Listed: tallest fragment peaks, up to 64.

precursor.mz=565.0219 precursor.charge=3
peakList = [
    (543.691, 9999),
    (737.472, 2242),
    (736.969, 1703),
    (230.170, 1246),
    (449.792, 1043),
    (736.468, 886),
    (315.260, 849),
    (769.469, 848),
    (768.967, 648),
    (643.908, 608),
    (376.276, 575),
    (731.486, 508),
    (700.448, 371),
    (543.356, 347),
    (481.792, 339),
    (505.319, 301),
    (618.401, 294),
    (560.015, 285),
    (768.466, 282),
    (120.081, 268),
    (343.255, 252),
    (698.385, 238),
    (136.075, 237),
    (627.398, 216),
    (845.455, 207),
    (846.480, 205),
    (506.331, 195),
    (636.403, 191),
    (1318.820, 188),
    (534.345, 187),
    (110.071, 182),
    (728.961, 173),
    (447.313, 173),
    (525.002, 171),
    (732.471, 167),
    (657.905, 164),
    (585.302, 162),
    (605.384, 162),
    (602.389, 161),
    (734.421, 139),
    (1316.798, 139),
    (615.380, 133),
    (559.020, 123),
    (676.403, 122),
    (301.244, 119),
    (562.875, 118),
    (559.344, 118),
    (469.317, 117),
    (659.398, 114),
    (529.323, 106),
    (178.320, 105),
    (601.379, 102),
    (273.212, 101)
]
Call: [TMT6plex]-IM[Oxidation]K[TMT6plex]DILEK[TMT6plex]
Probability: 90%
Other contenders: -
Chemical formula: C68[13C]12H140N13[15N]3O20S; Precursor mass error: -1.5 ppm; Backbone bonds with an ion: 6 of 7; From protein: Heat shock protein HSP 90-alpha (HSP90AA1, P07900); Location: 574-581; Species: Homo sapiens; Neutral mass: 1692.044 Da
Ions assigned: 230.170 -> cleaved tag, 315.260 -> a1, 343.255 -> b1, 376.276 -> y1, 481.792 -> b4²⁺, 505.319 -> y2, 529.323 -> b5-H2O²⁺, 543.691 -> precursor-CH4SO³⁺, 559.020 -> precursor-H2O³⁺, 559.344 -> precursor-NH3³⁺, 601.379 -> y3-NH3, 602.389 -> y6²⁺, 618.401 -> y3, 659.398 -> b7²⁺, 731.486 -> y4

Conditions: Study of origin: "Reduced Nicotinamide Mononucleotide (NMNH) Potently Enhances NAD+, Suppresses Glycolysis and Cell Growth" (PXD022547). Species: Homo sapiens. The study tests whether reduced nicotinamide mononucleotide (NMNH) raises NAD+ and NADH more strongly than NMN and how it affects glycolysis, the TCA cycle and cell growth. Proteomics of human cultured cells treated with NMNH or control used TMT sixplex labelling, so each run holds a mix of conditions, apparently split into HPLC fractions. Conditions of this sample: material: cultured cells. The peptides result from digestion with trypsin. How were the spectra acquired? On Orbitrap Fusion Lumos, using HCD.